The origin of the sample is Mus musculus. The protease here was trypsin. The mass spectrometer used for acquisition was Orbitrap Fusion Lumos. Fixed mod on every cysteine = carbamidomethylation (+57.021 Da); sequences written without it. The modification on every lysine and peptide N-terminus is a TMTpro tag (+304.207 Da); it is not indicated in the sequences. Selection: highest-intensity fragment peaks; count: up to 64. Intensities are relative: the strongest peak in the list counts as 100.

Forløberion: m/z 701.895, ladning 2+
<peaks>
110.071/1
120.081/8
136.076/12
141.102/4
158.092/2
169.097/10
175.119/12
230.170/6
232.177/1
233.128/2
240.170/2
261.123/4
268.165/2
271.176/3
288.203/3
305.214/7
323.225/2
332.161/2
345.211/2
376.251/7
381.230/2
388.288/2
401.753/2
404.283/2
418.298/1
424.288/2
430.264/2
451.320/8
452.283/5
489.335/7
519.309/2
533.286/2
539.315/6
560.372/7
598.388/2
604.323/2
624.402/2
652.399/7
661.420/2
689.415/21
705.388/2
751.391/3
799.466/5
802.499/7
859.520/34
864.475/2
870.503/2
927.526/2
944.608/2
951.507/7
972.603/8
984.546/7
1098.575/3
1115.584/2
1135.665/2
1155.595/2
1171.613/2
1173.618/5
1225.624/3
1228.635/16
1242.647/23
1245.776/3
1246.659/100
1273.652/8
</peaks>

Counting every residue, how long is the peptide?
The peptide has 10 residues.

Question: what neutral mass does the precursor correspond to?
It comes to 1401.775 Da, via (m/z − 1.00728) × 2.

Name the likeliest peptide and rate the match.
* FSLFAGGMLR, probability 99%

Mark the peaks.
175.119 (y1) | 288.203 (y2) | 533.286 (y5) | 604.323 (y6) | 751.391 (y7) | 864.475 (y8) | 951.507 (y9) | 452.283 (b1) | 539.315 (b2) | 652.399 (b3) | 799.466 (b4) | 870.503 (b5) | 927.526 (b6) | 984.546 (b7) | 1115.584 (b8) | 158.092 (y1-NH3) | 271.176 (y2-NH3) | 424.288 (a1) | 624.402 (a3) | 120.081 (imm. F) | 305.214 (whole tag)

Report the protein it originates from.
Transmembrane emp24 domain-containing protein 9 (Tmed9, Q99KF1), residues 129 to 138.